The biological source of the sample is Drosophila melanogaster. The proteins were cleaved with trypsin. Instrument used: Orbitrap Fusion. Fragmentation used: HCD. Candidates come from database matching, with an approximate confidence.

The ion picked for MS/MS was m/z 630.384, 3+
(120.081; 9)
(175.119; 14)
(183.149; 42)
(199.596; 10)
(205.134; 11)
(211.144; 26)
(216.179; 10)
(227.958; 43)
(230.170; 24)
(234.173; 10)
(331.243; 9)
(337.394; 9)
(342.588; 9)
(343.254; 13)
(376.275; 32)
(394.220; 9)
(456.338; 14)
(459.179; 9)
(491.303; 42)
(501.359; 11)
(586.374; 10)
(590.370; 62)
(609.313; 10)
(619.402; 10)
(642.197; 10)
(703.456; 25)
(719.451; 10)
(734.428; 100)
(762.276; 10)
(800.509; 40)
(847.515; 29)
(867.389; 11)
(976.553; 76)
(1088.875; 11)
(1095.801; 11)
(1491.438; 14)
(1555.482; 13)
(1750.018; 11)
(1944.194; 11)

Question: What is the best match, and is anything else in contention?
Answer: [TMT6plex]-LLYDLELPLVDK[TMT6plex]
ID confidence: 99%
Other contenders: n/a

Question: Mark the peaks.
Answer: 183.149 -> internal LP-CO, 211.144 -> internal LP, 230.170 -> whole tag, 343.254 -> b1, 376.275 -> y1, 456.338 -> b2, 491.303 -> y2, 590.370 -> y3, 619.402 -> b3, 703.456 -> y4, 734.428 -> b4, 800.509 -> y5, 847.515 -> b5, 976.553 -> b6

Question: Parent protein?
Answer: C-1-tetrahydrofolate synthase, cytoplasmic (pug, O96553), residues 847 to 858; number of other genes with the same peptide: 1.